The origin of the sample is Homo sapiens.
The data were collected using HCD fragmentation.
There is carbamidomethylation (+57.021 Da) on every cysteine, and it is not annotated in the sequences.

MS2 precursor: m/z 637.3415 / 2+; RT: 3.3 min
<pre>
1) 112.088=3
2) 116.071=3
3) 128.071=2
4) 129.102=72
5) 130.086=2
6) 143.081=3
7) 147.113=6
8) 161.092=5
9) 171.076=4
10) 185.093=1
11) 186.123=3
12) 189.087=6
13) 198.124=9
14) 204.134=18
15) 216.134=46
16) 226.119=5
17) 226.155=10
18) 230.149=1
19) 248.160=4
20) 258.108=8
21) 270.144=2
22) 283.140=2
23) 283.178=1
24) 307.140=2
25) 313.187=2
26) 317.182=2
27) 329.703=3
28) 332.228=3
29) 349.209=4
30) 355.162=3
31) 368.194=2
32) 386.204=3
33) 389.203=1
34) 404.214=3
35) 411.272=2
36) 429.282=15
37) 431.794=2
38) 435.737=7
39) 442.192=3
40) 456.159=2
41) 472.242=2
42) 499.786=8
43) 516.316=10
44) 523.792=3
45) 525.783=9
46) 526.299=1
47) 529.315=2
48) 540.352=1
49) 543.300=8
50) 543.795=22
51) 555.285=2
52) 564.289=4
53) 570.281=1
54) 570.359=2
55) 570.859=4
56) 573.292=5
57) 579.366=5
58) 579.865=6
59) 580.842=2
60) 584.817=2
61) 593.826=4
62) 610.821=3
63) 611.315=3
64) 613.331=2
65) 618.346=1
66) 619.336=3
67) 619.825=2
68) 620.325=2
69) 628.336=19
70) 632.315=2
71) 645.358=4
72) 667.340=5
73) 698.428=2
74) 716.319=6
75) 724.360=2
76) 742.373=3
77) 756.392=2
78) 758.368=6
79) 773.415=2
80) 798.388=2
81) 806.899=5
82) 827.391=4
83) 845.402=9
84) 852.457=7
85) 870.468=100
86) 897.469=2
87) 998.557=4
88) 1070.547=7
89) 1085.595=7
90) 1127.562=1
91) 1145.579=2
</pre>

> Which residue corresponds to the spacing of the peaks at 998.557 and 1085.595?
Gap 87.038: serine (S), residue mass 87.032.

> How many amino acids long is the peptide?
The peptide is 12 residues long.

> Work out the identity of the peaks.
y1 = 147.113; y2 = 204.134; y3 = 332.228; y4 = 429.282; y5 = 516.316; y6 = 645.358; y7 = 773.415; y8 = 870.468; y8^2 = 435.737; y9 = 998.557; y9^2 = 499.786; y10 = 1085.595; y10^2 = 543.300; y11^2 = 593.826; b2 = 189.087; b4 = 404.214; b7 = 758.368; b8 = 845.402; b10 = 1070.547; b11 = 1127.562; b11^2 = 564.289; y1-H2O = 129.102; y1-NH3 = 130.086; y2-H2O = 186.123; y4-H2O = 411.272; y7-NH3 = 756.392; y8-H2O = 852.457; y11-H2O^2 = 584.817; b2-H2O = 171.076; b3-H2O = 258.108; b4-H2O = 386.204; b6-H2O = 611.315; b8-H2O = 827.391; b11-H2O^2 = 555.285; a2 = 161.092; precursor-H2O^2 = 628.336; int. SP = 185.093; int. PQ-CO = 198.124; int. SK = 216.134; int. PQ = 226.119; int. KP = 226.155; int. PKG = 283.178; int. SKP = 313.187; int. TSK = 317.182; int. PQE = 355.162; int. PQES = 442.192; int. PQESPK = 667.340

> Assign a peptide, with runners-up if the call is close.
{"STSKPQESPKGK": "99%"}

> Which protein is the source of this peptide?
DNA repair protein XRCC1 (XRCC1, P18887), residues 234 to 245.

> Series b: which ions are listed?
b2, b4, b7, b8, b10 and b11.